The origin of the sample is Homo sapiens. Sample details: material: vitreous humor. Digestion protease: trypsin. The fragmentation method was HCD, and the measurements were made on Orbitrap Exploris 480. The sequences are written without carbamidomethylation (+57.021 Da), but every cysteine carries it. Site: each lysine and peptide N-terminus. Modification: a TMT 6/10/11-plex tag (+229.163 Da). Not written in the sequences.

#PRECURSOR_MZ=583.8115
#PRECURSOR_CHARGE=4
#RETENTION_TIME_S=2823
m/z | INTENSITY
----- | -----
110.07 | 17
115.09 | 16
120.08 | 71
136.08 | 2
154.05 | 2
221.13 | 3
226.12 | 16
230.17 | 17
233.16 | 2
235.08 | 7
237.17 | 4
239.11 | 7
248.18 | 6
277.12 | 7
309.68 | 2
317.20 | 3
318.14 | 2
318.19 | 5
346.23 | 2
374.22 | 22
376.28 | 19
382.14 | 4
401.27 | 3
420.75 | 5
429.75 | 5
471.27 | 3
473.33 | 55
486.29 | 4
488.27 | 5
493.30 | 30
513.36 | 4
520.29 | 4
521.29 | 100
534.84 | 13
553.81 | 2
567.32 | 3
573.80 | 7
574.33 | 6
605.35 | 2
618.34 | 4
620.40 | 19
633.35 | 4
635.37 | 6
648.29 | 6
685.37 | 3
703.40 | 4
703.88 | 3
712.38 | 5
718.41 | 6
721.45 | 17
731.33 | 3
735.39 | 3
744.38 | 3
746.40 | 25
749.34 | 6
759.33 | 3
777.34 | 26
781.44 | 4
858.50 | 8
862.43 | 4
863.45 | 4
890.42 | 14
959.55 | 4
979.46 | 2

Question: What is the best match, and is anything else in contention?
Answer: {"SGFPQVSM[+15.9949]FFTHTFPK": "99%"}

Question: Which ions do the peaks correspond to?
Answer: 110.07 immonium H | 120.08 immonium F | 226.12 internal-PQ | 230.17 intact tag | 235.08 internal-SM[+15.9949] | 237.17 y2++ | 239.11 internal-TH | 317.20 b1 | 346.23 a2 | 374.22 b2 | 376.28 y1 | 382.14 internal-SM[+15.9949]F | 420.75 y5-H2O++ | 429.75 y5++ | 471.27 y6-H2O++ | 473.33 y2 | 493.30 a3 | 521.29 b3 | 553.81 y7++ | 618.34 b4 | 620.40 y3 | 712.38 y10-CH4SO++ | 718.41 a5 | 721.45 y4 | 744.38 y10++ | 746.40 b5 | 858.50 y5 | 959.55 y6